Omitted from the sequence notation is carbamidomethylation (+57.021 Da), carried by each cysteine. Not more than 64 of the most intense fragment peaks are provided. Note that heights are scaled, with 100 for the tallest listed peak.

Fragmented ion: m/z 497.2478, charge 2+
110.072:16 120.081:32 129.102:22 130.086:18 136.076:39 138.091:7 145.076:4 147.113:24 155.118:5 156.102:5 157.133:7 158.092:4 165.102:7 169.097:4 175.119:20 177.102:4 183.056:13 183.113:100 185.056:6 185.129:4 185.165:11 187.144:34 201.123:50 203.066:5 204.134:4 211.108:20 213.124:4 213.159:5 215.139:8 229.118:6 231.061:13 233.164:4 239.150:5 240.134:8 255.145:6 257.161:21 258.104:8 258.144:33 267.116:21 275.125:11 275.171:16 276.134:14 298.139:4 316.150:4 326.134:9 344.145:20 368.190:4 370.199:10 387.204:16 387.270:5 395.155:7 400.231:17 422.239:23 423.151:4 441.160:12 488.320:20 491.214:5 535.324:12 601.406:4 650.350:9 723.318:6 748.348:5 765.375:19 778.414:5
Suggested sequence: EVDDLFQK (confidence 99%)
PTMs: none
Mass error: -0.4 ppm
Intensity explained: 42%
Backbone bonds with an ion: 6 of 7
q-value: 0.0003
Stretches of unproven order: E1-V2
Explained peaks: {"120.081": "immonium F", "129.102": "y1-H2O", "130.086": "y1-NH3", "147.113": "y1", "201.123": "a2", "211.108": "b2-H2O", "229.118": "b2", "257.161": "y2-H2O", "258.144": "y2-NH3", "275.171": "y2", "316.150": "a3", "326.134": "b3-H2O", "344.145": "b3", "422.239": "y3", "441.160": "b4-H2O", "491.214": "internal DDLF", "535.324": "y4", "650.350": "y5", "748.348": "y6-NH3", "765.375": "y6"}

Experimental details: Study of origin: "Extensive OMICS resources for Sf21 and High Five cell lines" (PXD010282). The study's record names Spodoptera frugiperda and Trichoplusia ni. Experimental condition: strain: Sf21; material: cells; extract: tryptic peptides, high pH reversed-phase prefractionated; method: MaxQuant Andromeda peak list, HCD FTMS. Enzyme used for proteolysis: trypsin. Fragment peaks have been charge-reduced to 1+ wherever their charge could be determined.